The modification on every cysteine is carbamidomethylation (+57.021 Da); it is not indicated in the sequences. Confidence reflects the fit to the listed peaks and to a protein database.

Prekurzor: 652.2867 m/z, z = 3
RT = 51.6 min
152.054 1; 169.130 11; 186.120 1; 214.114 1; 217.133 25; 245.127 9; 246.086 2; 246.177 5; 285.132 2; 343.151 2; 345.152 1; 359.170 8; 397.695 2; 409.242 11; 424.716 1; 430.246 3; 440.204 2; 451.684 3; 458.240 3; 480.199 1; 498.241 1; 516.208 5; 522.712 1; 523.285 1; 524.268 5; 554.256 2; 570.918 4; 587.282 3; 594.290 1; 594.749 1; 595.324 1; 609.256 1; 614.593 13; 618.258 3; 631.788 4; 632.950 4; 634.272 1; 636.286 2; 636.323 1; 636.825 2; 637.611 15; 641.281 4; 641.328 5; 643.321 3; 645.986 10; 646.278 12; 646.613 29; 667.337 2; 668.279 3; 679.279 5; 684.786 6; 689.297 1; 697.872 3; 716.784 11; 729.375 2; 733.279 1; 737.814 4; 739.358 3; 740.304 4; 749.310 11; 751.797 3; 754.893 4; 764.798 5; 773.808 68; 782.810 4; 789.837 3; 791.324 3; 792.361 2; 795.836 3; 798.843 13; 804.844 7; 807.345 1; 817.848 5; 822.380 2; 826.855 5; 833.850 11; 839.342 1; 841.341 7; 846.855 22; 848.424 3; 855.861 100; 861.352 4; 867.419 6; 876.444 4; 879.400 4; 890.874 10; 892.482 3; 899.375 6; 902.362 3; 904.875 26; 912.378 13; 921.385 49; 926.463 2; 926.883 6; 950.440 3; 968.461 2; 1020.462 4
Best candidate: unknown

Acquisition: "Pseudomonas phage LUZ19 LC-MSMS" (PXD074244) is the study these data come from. The sample derives from Pseudomonas phage LUZ19. The digest was prepared with trypsin. Run on impact II.